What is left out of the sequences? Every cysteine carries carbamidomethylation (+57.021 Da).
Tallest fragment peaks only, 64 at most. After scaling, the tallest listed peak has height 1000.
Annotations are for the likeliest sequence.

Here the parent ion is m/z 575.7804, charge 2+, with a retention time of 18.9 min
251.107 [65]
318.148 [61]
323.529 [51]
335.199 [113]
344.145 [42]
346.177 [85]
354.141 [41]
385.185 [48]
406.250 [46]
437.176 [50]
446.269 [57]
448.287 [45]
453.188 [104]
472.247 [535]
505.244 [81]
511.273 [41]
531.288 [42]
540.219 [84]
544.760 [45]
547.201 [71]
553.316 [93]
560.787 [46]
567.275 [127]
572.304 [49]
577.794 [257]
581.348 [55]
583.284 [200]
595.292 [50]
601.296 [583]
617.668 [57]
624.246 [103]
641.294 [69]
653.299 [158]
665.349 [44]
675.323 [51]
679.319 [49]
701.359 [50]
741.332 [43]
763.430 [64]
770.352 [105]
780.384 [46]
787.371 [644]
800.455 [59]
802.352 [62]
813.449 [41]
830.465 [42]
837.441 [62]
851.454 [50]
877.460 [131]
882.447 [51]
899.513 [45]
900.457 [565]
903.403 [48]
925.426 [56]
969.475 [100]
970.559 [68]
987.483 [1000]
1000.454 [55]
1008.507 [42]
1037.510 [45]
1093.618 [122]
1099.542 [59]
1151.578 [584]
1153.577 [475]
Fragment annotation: y3 = 335.199, y4 = 472.247, y5 = 601.296, y6 = 787.371, y7 = 900.457, y8 = 987.483, b2 = 251.107, b5 = 679.319, b7 = 903.403, y5-H2O = 583.284, y6-NH3 = 770.352, y6-H2O++ = 385.185, y7-H2O = 882.447, y8-H2O = 969.475, b3-H2O = 346.177, precursor-NH3++ = 567.275, int. EHS = 354.141, int. WEH = 453.188, int. WEHS = 540.219
Assignment: YSLWEHSTK
Est. probability: 99%
Not ruled out: none
Modified residues: none
Theoretical neutral mass: 1149.5455 Da
From protein: Apolipoprotein B-100 (APOB, P04114)
Neutral mass: 1149.546 Da
Peptide ends: one end was not made by the enzyme

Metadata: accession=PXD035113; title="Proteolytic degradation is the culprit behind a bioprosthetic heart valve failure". The sample originates from Homo sapiens. Proteins were subjected to digestion with trypsin. MS used: maXis.